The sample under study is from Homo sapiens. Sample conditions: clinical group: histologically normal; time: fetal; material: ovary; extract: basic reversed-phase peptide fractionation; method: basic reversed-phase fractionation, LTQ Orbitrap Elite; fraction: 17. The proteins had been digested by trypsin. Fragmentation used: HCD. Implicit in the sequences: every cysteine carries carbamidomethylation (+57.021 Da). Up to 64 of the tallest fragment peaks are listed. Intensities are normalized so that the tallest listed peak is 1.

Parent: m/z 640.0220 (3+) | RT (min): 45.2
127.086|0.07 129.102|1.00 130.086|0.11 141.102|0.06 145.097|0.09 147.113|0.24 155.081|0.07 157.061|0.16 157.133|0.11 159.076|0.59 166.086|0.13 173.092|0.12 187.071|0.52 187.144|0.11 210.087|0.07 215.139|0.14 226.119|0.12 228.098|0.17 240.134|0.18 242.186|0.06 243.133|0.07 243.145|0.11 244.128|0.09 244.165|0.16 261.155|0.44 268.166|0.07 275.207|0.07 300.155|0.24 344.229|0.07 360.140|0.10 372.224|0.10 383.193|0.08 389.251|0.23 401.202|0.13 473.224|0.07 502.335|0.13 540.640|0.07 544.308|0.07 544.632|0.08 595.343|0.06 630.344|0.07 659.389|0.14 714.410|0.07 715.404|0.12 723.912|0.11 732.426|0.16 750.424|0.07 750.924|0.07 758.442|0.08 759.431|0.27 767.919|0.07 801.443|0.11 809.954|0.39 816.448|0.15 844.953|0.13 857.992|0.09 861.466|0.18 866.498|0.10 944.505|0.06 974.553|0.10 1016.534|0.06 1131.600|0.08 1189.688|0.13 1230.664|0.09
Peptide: DALTAEKSKIETEIKNK - secure
Intensity explained: 74%
Source protein: Calcyclin-binding protein (CACYBP, Q9HB71)
Protein positions: 27-43
Protein's organism: Homo sapiens
Measured neutral mass: 1917.044 Da
Residues the ladder does not order: D1-A2, S8-K9, T12-E13
Identified fragments: {"y1-H2O": 129.102, "a2": 159.076, "b2": 187.071, "y2": 261.155, "y14²⁺": 809.954, "y13²⁺": 759.431, "y1": 147.113, "b3": 300.155, "y3": 389.251, "y7": 861.466, "y6": 732.426, "internal-LT": 215.139, "y11²⁺": 659.389, "b4": 401.202, "y4": 502.335, "y10": 1189.688, "y6-NH3": 715.404, "internal-TA": 173.092, "internal-LT-CO": 187.144, "y12²⁺": 723.912, "y2-H2O": 243.145, "y14-NH3²⁺": 801.443, "y1-NH3": 130.086, "y3-NH3": 372.224, "internal-ETE": 360.140, "y8": 974.553, "y15²⁺": 866.498, "internal-TA-CO": 145.097, "y2-NH3": 244.128, "b4-H2O": 383.193, "y13-NH3²⁺": 750.924, "y13-H2O²⁺": 750.424, "y6-H2O": 714.410, "internal-IETE": 473.224, "internal-TA-H2O": 155.081, "internal-KSK": 344.229, "internal-IE": 243.133, "internal-KI": 242.186, "b9": 944.505, "y10²⁺": 595.343}